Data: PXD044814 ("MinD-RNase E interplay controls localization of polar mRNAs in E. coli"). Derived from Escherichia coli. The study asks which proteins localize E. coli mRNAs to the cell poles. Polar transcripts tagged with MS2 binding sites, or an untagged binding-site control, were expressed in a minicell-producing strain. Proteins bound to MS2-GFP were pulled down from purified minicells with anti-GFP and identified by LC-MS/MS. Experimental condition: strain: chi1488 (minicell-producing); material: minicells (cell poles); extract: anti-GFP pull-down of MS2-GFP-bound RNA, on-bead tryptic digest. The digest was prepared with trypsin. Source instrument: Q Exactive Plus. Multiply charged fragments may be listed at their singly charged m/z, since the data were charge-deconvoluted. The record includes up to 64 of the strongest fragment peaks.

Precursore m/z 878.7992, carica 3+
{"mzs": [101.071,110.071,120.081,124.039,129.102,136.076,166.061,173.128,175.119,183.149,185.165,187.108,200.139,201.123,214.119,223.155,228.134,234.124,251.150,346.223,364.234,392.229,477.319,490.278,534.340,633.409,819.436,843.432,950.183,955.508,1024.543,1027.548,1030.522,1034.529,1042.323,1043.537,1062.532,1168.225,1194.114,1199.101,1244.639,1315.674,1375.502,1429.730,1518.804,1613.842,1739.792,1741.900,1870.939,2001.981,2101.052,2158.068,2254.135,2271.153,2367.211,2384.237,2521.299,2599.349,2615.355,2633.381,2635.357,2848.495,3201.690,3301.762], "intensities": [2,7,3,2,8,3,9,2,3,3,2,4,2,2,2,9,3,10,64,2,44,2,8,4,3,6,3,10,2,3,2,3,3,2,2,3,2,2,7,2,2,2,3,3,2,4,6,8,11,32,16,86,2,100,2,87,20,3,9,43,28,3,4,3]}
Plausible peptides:
1) LHILGVMEQAINAPRGDISEFAPR (confidence 0.99)
Modified residues: none; Calculated monoisotopic mass: 2633.3748 Da; Intensity explained: 74%; Backbone bonds with an ion: 15 of 23; Residues the ladder does not order: A10-I11, P14-D17, I18-E20, F21-P23
Annotated peaks: y1 at 175.119; y4 at 490.278; y7 at 819.436; y11 at 1244.639; y12 at 1315.674; y13 at 1429.730; y15 at 1613.842; y16 at 1741.900; y17 at 1870.939; y18 at 2001.981; y19 at 2101.052; y20 at 2158.068; y21 at 2271.153; y22 at 2384.237; y23 at 2521.299; b2 at 251.150; b3 at 364.234; b4 at 477.319; b5 at 534.340; b6 at 633.409; y21-NH3 at 2254.135; y22-NH3 at 2367.211; b3-H2O at 346.223; a2 at 223.155; internal IS-CO at 173.128; internal IN-CO at 200.139; internal IS at 201.123; internal IN at 228.134; immonium Q at 101.071; immonium H at 110.071; immonium F at 120.081